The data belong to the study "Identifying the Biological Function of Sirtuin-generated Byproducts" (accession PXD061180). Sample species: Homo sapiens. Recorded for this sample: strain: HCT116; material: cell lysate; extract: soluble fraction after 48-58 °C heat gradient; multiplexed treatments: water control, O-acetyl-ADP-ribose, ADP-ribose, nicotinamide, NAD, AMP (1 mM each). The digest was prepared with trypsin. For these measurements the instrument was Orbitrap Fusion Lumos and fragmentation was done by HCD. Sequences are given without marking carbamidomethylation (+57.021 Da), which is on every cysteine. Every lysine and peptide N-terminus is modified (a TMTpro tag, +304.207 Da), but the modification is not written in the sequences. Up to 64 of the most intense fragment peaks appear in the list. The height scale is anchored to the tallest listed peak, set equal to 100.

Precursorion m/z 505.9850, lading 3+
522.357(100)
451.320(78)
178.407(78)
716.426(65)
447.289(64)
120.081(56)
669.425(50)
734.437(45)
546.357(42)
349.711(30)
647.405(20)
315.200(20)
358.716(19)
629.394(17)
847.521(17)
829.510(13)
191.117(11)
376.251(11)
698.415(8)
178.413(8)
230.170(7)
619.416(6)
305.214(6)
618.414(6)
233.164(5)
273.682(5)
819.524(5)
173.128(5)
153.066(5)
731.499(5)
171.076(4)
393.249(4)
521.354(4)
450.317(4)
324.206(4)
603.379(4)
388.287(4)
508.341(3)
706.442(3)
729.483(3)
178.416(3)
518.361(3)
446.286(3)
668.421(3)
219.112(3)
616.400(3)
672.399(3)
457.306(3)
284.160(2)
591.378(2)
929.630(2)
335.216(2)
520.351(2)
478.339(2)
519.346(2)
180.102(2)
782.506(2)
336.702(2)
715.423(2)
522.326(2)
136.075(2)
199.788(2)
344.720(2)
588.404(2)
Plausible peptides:
* AAVTSLFAK, probability 0.99
Elemental formula: C58[13C]14H120N12[15N]4O18
Monoisotopic mass: 1514.9318 Da
Mass error: +0.9 ppm
Order not shown by the fragments: none
Peak labels: 120.081 [imm F], 191.117 [FA-CO internal], 219.112 [FA internal], 305.214 [intact tag], 335.216 [y3++], 376.251 [b1], 447.289 [b2], 451.320 [y1], 518.361 [a3], 522.357 [y2], 546.357 [b3], 629.394 [b4-H2O], 647.405 [b4], 669.425 [y3], 706.442 [a5], 716.426 [b5-H2O], 734.437 [b5], 782.506 [y4], 819.524 [a6], 829.510 [b6-H2O], 847.521 [b6]